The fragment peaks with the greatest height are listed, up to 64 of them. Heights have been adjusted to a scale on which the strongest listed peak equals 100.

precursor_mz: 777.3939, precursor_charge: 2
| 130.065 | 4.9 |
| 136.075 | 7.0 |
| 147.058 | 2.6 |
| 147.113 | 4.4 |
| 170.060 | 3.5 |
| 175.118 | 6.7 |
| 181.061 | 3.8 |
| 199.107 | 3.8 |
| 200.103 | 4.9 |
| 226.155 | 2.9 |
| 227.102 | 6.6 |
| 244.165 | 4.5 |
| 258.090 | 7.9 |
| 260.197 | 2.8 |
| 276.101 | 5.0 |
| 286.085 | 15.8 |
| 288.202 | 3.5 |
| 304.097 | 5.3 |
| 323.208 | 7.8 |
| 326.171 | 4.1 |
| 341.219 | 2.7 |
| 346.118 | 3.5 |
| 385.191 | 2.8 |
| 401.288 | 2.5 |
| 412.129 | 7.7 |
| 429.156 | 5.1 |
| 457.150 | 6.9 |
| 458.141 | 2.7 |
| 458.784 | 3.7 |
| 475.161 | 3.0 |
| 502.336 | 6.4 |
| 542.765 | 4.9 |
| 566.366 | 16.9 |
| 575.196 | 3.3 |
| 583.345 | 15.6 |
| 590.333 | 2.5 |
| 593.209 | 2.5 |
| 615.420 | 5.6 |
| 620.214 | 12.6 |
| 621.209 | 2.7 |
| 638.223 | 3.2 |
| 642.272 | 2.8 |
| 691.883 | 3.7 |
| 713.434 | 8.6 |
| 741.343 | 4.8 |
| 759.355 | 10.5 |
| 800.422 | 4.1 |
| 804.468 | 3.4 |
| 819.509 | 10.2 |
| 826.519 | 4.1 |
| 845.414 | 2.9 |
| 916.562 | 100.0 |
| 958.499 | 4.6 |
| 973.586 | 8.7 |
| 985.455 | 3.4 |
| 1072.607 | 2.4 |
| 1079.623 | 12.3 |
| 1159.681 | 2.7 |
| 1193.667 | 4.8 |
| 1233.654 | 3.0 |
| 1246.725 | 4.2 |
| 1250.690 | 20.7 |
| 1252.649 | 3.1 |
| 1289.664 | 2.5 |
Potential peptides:
1) E(+14.02)C(+57.02)GNYPGFLTILR (0.90)
Modifications: methylation on E1 and carbamidomethylation on C2 | Calculated monoisotopic mass: 1552.7708 Da | Matched intensity: 53% | Protein match: THO complex subunit 2 (THOC2, Q8NI27) | Species: Homo sapiens | Precursor neutral mass: 1552.773 Da
Ions assigned: 916.56 y8; 1250.69 y11; 286.09 b2-H2O; 620.21 b5-H2O; 1079.62 y9; 819.51 y7; 136.08 immonium Y; 457.15 b4-H2O; 175.12 y1; 502.34 y4; 615.42 y5; 304.10 b2; 276.10 a2; 1193.67 y10; 458.78 y8++; 288.20 y2; 638.22 b5; 475.16 b4; 1233.65 y11-NH3; 401.29 y3

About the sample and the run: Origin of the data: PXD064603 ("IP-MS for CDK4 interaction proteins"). Organism(s): Homo sapiens. Sample conditions: strain: HEK-293T; material: cells; genotype: Flag-CDK4 overexpression; treatment: anti-Flag immunoprecipitation; time: 48 h after transfection; extract: Flag M2-agarose pull-down, SDS-PAGE. Cleavage enzyme: trypsin. Spectra from Orbitrap Fusion Lumos, fragmentation method HCD.